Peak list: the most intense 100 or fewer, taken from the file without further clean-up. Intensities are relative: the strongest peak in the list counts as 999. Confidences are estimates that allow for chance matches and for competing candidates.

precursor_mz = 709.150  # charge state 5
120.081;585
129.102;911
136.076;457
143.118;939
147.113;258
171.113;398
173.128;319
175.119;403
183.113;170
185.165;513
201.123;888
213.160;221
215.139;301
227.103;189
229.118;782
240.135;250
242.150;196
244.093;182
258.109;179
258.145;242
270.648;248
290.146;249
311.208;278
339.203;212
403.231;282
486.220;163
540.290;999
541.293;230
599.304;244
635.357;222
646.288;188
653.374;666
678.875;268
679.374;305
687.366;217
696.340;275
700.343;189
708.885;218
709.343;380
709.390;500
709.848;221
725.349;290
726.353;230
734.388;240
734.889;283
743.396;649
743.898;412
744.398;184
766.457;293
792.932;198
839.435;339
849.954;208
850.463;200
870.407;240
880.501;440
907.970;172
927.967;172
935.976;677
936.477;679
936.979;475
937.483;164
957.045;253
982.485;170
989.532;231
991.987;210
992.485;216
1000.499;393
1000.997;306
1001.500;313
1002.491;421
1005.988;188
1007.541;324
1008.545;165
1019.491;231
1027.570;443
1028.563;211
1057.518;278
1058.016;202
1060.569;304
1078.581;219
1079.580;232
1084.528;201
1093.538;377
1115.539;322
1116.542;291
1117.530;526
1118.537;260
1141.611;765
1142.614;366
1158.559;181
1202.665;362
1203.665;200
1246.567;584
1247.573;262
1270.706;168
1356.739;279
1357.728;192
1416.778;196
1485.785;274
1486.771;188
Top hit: IDIQELDKC(+57.02)LEANEGDNVESKNFNLLHLDR
Certainty: confident
PTMs: carbamidomethylation on C9
Elemental formula: C150H241N43O54S
Calculated monoisotopic mass: 3540.7155 Da
Intensity explained: 53%
Bonds covered: 20 of 29
Order not fixed by the main ion series: I1-D2, I3-E5, L6-C9, L10-A12, G15-D16
What each peak is: 120.081: immonium F, 175.119: y_1, 201.123: a_2, 229.118: b_2, 242.150: int(IQ), 244.093: int(NE), 258.109: int(QE), 270.648: y_4++, 290.146: y_2, 403.231: y_3, 486.220: int(DIQE), 540.290: y_4, 541.293: y_4 M+1, 599.304: b_5, 635.357: y_10++, 653.374: y_5, 678.875: y_11++, 679.374: y_11++ M+1, 734.388: y_12-H2O++, 734.889: y_12-NH3++, 743.396: y_12++, 743.898: y_12++ M+1, 744.398: y_12++ M+2, 766.457: y_6, 792.932: y_13++, 849.954: y_14++, 850.463: y_14++ M+1, 880.501: y_7, 935.976: y_16++, 936.477: y_16++ M+1, 936.979: y_16++ M+2, 937.483: y_16++ M+3, 991.987: y_17-NH3++, 992.485: y_17-NH3++ M+1, 1000.499: y_17++, 1000.997: y_17++ M+1, 1001.500: y_17++ M+2, 1027.570: y_8, 1028.563: y_8 M+1, 1057.518: y_18++, 1058.016: y_18++ M+1, 1115.539: b_9, 1116.542: b_9 M+1, 1141.611: y_9, 1142.614: y_9 M+1, 1356.739: y_11, 1357.728: y_11 M+1, 1485.785: y_12, 1486.771: y_12 M+1

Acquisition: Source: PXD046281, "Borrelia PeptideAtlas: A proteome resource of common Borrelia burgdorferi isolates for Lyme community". Sample organism: Borreliella burgdorferi. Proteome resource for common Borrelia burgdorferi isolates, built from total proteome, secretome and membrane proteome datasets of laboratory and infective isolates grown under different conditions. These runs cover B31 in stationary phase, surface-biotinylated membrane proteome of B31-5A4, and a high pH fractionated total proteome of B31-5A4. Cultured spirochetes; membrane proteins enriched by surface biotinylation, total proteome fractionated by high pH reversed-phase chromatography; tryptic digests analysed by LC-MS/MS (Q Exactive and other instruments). The sample: run type: fraction series; strain: B31-5A4; extract: total proteome, high pH reversed-phase fractionation; fraction: fraction 1.